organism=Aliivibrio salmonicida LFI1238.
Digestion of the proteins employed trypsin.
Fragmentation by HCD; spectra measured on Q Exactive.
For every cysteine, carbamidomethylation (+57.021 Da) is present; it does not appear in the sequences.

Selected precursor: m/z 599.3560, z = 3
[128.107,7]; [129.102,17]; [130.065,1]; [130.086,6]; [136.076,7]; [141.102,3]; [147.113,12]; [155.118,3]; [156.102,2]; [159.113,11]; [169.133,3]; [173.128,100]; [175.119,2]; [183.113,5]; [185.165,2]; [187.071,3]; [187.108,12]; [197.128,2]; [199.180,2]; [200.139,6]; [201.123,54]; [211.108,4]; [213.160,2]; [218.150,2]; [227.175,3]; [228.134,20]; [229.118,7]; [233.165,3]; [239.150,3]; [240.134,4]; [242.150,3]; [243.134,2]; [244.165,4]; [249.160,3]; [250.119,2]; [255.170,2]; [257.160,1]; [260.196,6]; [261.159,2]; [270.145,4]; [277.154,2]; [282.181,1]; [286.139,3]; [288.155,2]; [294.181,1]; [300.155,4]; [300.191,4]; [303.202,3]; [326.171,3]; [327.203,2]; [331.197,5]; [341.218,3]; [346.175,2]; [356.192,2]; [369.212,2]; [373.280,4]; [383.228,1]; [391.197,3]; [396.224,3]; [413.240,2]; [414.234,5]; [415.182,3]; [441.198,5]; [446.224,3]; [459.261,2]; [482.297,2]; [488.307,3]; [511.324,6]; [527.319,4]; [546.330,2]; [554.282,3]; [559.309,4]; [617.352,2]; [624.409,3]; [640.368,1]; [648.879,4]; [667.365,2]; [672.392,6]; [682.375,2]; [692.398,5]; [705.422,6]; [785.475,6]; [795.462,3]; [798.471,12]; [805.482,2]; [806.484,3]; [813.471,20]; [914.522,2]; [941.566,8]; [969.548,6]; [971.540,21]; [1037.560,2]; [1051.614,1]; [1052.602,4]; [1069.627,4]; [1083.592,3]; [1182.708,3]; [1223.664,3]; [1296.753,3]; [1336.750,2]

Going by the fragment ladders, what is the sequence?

For precursor m/z 599.3560 and charge 3+: neutral mass 1795.046 Da.

The y ions, taken from the C-terminus, build up from water plus a proton (19.018):
y1 147.113: +128.095 = K
y2 260.196: +113.083 = L/I
y3 373.280: +113.084 = L/I
y4 488.307: +115.027 = D
y5 617.352: +129.045 = E
y7 813.471: +196.119 = possibly P + V (order not shown)
y8 941.566: +128.095 = K
y9 1069.627: +128.061 = Q
y10 1182.708: +113.081 = L/I
y11 1296.753: +114.045 = N
Step from the last y ion to MH+: 499.30 = an unread stretch

The b-ion series, read from the N-terminus, with a start of 1.007 (one proton):
b2 201.123: +200.116 = possibly L/I + S, or T + V (order not shown)
b3 288.155: +87.032 = S

From b 288.155, y 1296.753 and the neutral mass: 212.15 = possibly L/I + V (order not shown)

Result: [gap 200.116]S[gap 212.15]NLQK[gap 196.119]EDLLK, incomplete where a mass is shown. L stands for leucine or isoleucine, which have the same mass.

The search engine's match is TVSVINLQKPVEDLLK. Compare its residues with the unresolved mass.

The gap of 200.116 is TV, calculated 200.116.
The gap of 212.15 is VI, calculated 212.152.
The gap of 196.119 is PV, calculated 196.121.
Whole peptide: calculated 1795.046 Da, measured 1795.046.

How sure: very strong, 99%
Fragment ions: 173.128 -> a2, 201.123 -> b2, 228.134 -> internal-IN, 813.471 -> y7, 129.102 -> y1-H2O, 147.113 -> y1, 798.471 -> y14++, 187.108 -> internal-VS, 159.113 -> internal-VS-CO, 941.566 -> y8, 229.118 -> internal-VE, 130.086 -> y1-NH3, 705.422 -> y12++, 200.139 -> internal-IN-CO, 260.196 -> y2, 183.113 -> b2-H2O, 414.234 -> internal-SVIN, 441.198 -> internal-PVED, 648.879 -> y11++, 1069.627 -> y9, 373.280 -> y3, 1052.602 -> y9-NH3, 270.145 -> b3-H2O, 211.108 -> internal-VE-H2O, 300.191 -> internal-SVI, 1296.753 -> y11, 341.218 -> internal-INL, 554.282 -> internal-PVEDL, 795.462 -> y7-H2O, 1182.708 -> y10, 242.150 -> internal-LQ, 169.133 -> internal-PV-CO, 488.307 -> y4, 326.171 -> internal-PVE, 227.175 -> internal-LL, 185.165 -> internal-VI-CO, 356.192 -> internal-NLQ, 197.128 -> internal-PV, 617.352 -> y5, 288.155 -> b3, 667.365 -> internal-PVEDLL, 369.212 -> b4-H2O, 199.180 -> internal-LL-CO, 213.160 -> internal-VI, 327.203 -> internal-VIN, 482.297 -> b5-H2O, 257.160 -> internal-QK, 1051.614 -> y9-H2O, 640.368 -> y11-NH3++, 282.181 -> internal-SVI-H2O